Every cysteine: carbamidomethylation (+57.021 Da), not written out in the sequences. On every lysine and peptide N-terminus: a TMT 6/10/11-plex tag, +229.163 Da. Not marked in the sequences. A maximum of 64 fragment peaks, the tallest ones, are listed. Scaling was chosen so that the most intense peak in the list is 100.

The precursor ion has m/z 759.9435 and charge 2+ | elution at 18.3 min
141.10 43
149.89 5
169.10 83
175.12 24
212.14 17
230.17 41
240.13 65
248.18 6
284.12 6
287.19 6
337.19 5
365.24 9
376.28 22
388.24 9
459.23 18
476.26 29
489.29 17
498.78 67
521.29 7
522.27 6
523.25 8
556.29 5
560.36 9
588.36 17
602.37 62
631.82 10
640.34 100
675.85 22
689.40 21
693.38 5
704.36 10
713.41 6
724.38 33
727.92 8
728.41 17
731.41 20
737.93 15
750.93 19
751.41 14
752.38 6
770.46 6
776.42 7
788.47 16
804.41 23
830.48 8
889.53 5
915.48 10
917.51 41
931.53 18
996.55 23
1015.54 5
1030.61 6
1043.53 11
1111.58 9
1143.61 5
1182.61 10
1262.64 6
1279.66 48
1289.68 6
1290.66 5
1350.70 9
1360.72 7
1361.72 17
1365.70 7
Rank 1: GTTVTVEPEK
Certainty: 99%
Mods: only the fixed ones
Calculated mass: 1517.8707 Da
Error: +1.2 ppm
Share of listed intensity explained: 28%
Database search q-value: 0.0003
Observed mass: 1517.872 Da
Residues whose order the peaks leave open: P8-E9
Explained peaks:
230.17  whole tag
287.19  b1+
376.28  y1+
388.24  b2+
489.29  b3+
560.36  a4+
588.36  b4+
602.37  y3+
689.40  b5+
713.41  y4-H2O+
731.41  y4+
770.46  b6-H2O+
788.47  b6+
830.48  y5+
917.51  b7+
931.53  y6+
1030.61  y7+
1143.61  b9+

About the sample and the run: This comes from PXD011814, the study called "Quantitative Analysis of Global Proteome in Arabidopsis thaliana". The sample material stems from Arabidopsis thaliana. The sample: material: seedling. The protein sample was treated with trypsin for digestion. Which instrument and fragmentation? Q Exactive and HCD.